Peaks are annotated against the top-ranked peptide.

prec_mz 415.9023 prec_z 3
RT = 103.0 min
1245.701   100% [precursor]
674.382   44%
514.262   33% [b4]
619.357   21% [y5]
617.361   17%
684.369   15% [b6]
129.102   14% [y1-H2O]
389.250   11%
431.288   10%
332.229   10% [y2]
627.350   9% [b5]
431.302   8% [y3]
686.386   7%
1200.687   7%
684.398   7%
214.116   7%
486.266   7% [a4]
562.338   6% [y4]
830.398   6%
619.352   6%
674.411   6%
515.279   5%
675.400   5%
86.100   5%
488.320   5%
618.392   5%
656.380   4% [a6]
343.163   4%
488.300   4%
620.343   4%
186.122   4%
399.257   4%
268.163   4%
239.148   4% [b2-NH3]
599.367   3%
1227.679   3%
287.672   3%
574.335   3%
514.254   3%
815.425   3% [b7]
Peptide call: VREELGMVK(+57.02)K - 0.70
Neutral mass: 1244.685 Da

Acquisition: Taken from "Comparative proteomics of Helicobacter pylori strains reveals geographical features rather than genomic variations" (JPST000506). Digestion of the proteins employed trypsin.